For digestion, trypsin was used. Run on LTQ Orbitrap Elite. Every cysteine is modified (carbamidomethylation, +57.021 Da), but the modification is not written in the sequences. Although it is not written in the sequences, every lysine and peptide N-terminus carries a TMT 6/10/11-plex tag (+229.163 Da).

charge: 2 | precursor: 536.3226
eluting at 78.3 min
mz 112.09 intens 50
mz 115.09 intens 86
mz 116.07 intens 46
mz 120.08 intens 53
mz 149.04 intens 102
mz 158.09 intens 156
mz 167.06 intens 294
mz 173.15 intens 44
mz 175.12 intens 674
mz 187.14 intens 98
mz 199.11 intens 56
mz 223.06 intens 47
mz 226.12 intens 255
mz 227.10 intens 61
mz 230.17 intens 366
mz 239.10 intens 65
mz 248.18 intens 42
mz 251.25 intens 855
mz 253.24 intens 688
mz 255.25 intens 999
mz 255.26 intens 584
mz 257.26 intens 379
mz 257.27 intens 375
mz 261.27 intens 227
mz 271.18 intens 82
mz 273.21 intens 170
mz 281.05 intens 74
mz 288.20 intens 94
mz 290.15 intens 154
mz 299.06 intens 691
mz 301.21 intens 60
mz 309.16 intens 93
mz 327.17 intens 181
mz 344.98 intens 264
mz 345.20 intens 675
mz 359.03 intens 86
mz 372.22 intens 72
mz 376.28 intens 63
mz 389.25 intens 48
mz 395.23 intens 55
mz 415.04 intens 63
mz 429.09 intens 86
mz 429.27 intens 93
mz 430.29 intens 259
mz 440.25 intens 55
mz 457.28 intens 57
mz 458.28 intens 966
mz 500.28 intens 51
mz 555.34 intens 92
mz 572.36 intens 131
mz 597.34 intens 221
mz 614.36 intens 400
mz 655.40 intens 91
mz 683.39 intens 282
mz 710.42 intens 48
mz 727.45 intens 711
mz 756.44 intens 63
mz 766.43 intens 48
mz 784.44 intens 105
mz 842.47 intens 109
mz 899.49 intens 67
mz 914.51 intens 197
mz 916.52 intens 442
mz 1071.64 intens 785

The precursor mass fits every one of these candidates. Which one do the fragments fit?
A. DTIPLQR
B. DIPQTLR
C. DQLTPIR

Answer: B
Matched fragment ions of the b and y series: 3 for A, 10 for B and 5 for C.

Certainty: 99%
Peak labels: 175.12 -> y_1 | 288.20 -> y_2 | 389.25 -> y_3 | 614.36 -> y_5 | 727.45 -> y_6 | 345.20 -> b_1 | 458.28 -> b_2 | 555.34 -> b_3 | 683.39 -> b_4 | 784.44 -> b_5 | 158.09 -> y_1-NH3 | 271.18 -> y_2-NH3 | 372.22 -> y_3-NH3 | 500.28 -> y_4-NH3 | 597.34 -> y_5-NH3 | 710.42 -> y_6-NH3 | 766.43 -> b_5-H2O | 430.29 -> a_2 | 655.40 -> a_4 | 756.44 -> a_5 | 1071.64 -> prec | 309.16 -> int(PQT-H2O) | 327.17 -> int(PQT) | 440.25 -> int(IPQT) | 112.09 -> imm R-NH3 | 230.17 -> tag ion